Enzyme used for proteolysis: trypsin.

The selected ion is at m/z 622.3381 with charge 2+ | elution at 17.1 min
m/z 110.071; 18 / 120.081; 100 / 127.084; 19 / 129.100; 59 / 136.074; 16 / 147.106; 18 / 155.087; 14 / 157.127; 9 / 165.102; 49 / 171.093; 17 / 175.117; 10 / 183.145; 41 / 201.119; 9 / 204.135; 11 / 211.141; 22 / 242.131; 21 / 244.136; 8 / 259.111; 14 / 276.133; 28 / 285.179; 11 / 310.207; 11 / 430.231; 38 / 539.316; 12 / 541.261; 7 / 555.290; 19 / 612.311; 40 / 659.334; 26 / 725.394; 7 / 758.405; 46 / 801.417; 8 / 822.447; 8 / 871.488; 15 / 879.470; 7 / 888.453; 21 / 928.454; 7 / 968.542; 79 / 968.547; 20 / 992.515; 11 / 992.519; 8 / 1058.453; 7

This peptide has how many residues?
Peptide length = 11 residues.

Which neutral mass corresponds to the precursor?
1242.662 Da; that is (m/z − 1.00728) times 2.

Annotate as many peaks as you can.
y2 +GK	204.135
y4 +PE	430.231
y6 +TQ	659.334
y7 +V	758.405
y8 +I	871.488
y9 +P	968.542
b2 +FQ	276.133
y5-NH3	541.261
b2-NH3	259.111
internal PIVTQ	539.316
F immonium	120.081

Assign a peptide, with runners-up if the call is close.
  FQPIVTQPEGK [0.99]

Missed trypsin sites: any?
The peptide contains none.

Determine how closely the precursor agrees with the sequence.
The calculated m/z is 622.3377, so the error is +0.7 ppm.

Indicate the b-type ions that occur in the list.
b2.

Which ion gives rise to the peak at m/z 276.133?
The identity of the m/z 276.133 peak is b2: the first 2 residues (FQ), charge 1+.